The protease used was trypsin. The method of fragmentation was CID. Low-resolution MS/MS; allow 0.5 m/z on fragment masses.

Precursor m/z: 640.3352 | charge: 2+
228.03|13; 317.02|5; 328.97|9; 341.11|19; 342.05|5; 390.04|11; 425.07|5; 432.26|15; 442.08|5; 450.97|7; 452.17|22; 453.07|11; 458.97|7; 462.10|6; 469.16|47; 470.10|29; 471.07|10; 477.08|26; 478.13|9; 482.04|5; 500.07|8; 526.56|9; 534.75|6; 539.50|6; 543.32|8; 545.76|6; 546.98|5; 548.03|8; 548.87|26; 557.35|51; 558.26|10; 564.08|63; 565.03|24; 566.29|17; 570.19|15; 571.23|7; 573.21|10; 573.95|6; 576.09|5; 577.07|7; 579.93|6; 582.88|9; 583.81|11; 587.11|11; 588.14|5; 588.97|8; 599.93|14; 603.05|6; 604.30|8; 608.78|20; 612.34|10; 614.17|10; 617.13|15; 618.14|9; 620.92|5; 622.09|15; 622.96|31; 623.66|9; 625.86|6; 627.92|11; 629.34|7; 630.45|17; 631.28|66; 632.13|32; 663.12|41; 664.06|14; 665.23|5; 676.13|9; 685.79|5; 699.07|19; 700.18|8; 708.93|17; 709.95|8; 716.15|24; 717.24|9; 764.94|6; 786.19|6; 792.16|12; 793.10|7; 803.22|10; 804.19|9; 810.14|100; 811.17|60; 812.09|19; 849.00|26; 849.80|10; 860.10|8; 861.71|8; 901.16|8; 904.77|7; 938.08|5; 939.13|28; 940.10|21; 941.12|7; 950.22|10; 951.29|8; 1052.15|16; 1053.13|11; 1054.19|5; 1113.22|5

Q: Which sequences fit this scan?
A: LNLEFVSSNTR - 99%

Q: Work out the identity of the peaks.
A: 390.04: y3, 477.08: y4, 564.08: y5, 663.12: y6, 810.14: y7, 939.13: y8, 526.56: y9^2, 583.81: y10^2, 228.03: b2, 341.11: b3, 470.10: b4, 617.13: b5, 716.15: b6, 803.22: b7, 458.97: y4-18, 786.19: b7-17, 442.08: a4, 631.28: precursor-18^2, 471.07: b4 iso1, 478.13: y4 iso1, 565.03: y5 iso1, 664.06: y6 iso1, 717.24: b6 iso1, 811.17: y7 iso1, 940.10: y8 iso1

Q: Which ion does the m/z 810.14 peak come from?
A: m/z 810.14 is labelled y7, which refers to the last 7 residues (FVSSNTR), charge 1+.

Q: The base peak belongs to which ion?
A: m/z 810.14 corresponds to y7, i.e. the last 7 residues (FVSSNTR), charge 1+.